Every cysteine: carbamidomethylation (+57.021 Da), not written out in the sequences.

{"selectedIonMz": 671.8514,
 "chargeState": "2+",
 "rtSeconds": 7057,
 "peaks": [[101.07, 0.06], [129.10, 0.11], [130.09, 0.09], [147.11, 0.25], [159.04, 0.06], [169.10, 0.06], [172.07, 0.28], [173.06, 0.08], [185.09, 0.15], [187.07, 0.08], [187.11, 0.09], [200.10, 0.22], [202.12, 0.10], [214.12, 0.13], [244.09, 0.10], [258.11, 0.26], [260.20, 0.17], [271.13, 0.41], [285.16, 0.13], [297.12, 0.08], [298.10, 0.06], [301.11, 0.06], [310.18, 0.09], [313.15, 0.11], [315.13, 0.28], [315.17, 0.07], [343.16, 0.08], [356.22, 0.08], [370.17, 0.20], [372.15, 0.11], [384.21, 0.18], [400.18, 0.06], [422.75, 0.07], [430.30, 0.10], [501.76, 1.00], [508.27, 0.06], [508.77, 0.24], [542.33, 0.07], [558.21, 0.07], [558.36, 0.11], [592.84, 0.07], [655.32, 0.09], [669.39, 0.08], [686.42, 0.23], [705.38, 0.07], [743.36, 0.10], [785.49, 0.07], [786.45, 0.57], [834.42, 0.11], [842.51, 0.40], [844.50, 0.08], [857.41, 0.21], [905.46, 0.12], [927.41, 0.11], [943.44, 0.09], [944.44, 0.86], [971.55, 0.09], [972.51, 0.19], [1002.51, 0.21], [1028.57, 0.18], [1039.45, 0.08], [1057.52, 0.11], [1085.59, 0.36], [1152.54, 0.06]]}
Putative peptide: [+43.0058]-DVGGEGVQQGLLK
Reliability: confident
Molecular formula: C56H95N17O21
Mass error: -0.4 ppm
Matched intensity: 35%
Organism: Homo sapiens
Residues whose order the peaks leave open: G10-L11
What each peak is:
- y8, 842.51
- y11, 1085.59
- b3, 315.13
- b2, 258.11
- y1, 147.11
- y6, 686.42
- y10, 1028.57
- y2, 260.20
- int GVQ, 285.16
- int VGG, 214.12
- b4, 372.15
- y5, 558.36
- y1-H2O, 129.10
- int GGE, 244.09
- y4, 430.30
- y1-NH3, 130.09
- y9, 971.55
- b3-H2O, 297.12
- y6-NH3, 669.39
- int VGGE, 343.16
- b6, 558.21
- y12 2+, 592.84
- y7, 785.49
- b1, 159.04
- Q immonium, 101.07
- int GGEG, 301.11

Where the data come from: Sample: Homo sapiens. Sample conditions: material: cells; strain: 143B.TK- and its rho0 derivative (mixed); method: SILAC labelling, Q Exactive; silac mix: rho0 cells versus parental 143B.TK- cells. The protease here was trypsin. Note that fragmentation was by HCD.